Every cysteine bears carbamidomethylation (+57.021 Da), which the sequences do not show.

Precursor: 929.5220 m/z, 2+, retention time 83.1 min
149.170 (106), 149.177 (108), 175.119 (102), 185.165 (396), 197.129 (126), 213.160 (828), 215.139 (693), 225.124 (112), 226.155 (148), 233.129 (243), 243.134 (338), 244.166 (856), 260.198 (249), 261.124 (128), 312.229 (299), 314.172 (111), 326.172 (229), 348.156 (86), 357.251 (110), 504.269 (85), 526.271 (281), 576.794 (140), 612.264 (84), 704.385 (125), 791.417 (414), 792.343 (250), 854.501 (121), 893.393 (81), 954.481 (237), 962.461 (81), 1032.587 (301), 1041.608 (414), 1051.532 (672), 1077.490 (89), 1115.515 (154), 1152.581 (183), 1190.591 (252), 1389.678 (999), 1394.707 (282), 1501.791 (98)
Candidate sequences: {"VLVLDKGEIQQYDIPK": 0.90}
Modified residues: none
Intensity explained: 29%
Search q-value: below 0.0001
Organism: Fusobacterium nucleatum
Measured neutral mass: 1857.029 Da
Stretches of unproven order: V1-L2, L4-E8, I9-D13, P15-K16
Peaks accounted for:
149.170 106 n/a
149.177 108 n/a
175.119 102 n/a
185.165 396 a2
197.129 126 n/a
213.160 828 b2
215.139 693 n/a
225.124 112 n/a
226.155 148 y2-18
233.129 243 n/a
243.134 338 n/a
244.166 856 y2
260.198 249 n/a
261.124 128 n/a
312.229 299 b3
314.172 111 n/a
326.172 229 DIP internal
348.156 86 n/a
357.251 110 y3
504.269 85 n/a
526.271 281 n/a
576.794 140 n/a
612.264 84 n/a
704.385 125 n/a
791.417 414 n/a
792.343 250 n/a
854.501 121 b8
893.393 81 n/a
954.481 237 n/a
962.461 81 n/a
1032.587 301 n/a
1041.608 414 n/a
1051.532 672 n/a
1077.490 89 n/a
1115.515 154 n/a
1152.581 183 n/a
1190.591 252 n/a
1389.678 999 n/a
1394.707 282 n/a
1501.791 98 b13

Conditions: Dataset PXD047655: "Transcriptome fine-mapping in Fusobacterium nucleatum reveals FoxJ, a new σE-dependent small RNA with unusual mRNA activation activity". This one is from Fusobacterium nucleatum subsp. nucleatum ATCC 23726. enzyme=trypsin. Run on Orbitrap Fusion, fragmented with HCD.